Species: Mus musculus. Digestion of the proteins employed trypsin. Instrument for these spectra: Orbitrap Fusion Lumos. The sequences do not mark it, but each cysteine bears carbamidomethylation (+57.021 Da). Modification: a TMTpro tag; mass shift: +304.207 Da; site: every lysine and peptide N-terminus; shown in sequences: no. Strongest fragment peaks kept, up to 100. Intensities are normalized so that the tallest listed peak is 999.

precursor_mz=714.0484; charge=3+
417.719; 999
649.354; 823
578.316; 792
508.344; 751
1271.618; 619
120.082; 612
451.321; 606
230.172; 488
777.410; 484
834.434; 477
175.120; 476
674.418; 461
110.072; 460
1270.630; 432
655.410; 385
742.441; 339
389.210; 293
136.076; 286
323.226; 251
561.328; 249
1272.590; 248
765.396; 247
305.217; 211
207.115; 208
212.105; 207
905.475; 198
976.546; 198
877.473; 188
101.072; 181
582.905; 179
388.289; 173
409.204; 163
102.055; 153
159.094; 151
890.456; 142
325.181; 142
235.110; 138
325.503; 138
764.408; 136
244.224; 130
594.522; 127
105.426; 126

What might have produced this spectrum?
SDAAQGATSASFSFGK, secure, 99%

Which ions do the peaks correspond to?
ion	m/z
y1 +K	451.32
y2 +G	508.34
y3 +F	655.41
y4 +S	742.44
y6 +SF	976.55
b3 +SDA	578.32
b4 +A	649.35
b5 +Q	777.41
b6 +G	834.43
b7 +A	905.48
a7	877.47
int(SF-CO)	207.12
int(SF)	235.11
imm(Q)	101.07
imm(F)	120.08
intact tag	305.22

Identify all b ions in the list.
b3, b4, b5, b6 and b7.

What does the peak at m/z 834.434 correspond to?
m/z 834.434 is labelled b6, which refers to the first 6 residues (SDAAQG), charge 1+.

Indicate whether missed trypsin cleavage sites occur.
There are none.

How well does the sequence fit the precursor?
The computed m/z is 714.0437; the error is therefore +6.5 ppm.